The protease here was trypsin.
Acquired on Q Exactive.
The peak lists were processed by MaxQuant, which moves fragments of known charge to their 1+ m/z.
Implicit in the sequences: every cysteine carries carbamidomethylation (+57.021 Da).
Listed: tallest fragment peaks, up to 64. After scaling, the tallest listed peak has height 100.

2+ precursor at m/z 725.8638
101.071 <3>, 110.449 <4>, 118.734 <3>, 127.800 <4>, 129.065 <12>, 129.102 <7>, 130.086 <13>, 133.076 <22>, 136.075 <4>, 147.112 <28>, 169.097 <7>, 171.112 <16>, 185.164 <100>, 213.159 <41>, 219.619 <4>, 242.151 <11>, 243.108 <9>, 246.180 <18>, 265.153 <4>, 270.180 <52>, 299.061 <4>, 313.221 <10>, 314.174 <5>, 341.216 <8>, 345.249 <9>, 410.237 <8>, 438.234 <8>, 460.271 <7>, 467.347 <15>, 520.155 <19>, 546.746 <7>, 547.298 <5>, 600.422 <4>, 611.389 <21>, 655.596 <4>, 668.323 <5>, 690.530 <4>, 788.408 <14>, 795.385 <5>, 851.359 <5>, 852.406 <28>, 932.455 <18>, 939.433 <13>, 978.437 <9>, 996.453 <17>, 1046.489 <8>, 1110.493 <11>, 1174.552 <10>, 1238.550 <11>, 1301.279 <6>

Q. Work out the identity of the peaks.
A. {"GA-CO internal": 101.071, "GA internal": 129.065, "y(1)-H2O": 129.102, "y(1)-NH3": 130.086, "y(1)": 147.112, "LG internal": 171.112, "a(2)": 185.164, "b(2)": 213.159, "GAN internal": 243.108, "y(2)": 246.180, "b(3)": 270.180, "a(4)": 313.221, "b(4)": 341.216, "y(3)": 345.249, "b(5)-NH3": 438.234, "y(4)": 460.271, "y(11)-H2O 2+": 546.746, "y(5)": 547.298, "y(8)-CH4SO": 788.408, "y(7)": 795.385, "y(8)": 852.406, "y(10)-CH4SO": 932.455, "y(9)": 939.433, "y(10)-H2O": 978.437, "y(10)": 996.453, "y(11)": 1110.493, "y(13)-CH4SO": 1174.552, "y(13)": 1238.550}

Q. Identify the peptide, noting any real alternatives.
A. VLGANGSGTM[Oxidation]SDVVK
Certainty: 99%

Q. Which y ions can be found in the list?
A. y1, y2, y3, y4, y5, y7, y8, y9, y10, y11 and y13.

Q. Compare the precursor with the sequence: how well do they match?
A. Theoretical m/z = 725.8639, thus error = -0.2 ppm.